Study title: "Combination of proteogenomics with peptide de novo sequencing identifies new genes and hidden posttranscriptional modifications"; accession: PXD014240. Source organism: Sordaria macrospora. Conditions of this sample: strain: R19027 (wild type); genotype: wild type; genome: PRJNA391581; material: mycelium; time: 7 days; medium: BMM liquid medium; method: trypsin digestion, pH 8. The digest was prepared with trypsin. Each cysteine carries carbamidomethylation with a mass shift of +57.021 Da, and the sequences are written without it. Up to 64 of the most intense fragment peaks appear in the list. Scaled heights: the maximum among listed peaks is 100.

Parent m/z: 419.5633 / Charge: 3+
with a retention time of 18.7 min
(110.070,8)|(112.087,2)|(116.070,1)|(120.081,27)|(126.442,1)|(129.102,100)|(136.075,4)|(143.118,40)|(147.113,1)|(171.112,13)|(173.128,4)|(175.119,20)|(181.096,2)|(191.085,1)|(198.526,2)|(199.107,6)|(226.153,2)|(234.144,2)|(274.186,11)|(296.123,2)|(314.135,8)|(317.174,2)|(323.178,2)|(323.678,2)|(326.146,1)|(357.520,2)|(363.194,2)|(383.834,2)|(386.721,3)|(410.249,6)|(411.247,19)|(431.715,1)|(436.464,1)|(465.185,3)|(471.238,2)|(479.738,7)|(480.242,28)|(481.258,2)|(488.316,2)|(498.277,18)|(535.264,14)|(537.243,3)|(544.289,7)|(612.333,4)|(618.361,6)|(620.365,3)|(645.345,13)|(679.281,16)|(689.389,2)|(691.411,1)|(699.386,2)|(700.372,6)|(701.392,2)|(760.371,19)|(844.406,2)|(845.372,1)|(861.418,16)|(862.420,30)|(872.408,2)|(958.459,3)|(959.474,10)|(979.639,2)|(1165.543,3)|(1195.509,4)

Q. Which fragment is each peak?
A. imm H (110.07); imm R-NH3 (112.09); imm F (120.08); a2 (143.12); b2 (171.11); y1 (175.12); int(PT-H2O) (181.10); int(PT) (199.11); int(KP) (226.15); y2 (274.19); int(PTD-H2O) (296.12); int(PTD) (314.14); y5^2 (323.18); y3 (411.25); y8^2 (479.74); y4 (498.28); b6 (612.33); y5 (645.35); y6 (760.37); y7 (861.42)

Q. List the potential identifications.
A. GIKPTDFSHVR
Probability correct: 0.99

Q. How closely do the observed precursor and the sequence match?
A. The error is +0.6 ppm, given a calculated m/z of 419.5630.

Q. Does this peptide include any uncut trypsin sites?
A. None present.

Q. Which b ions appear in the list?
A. b2 and b6.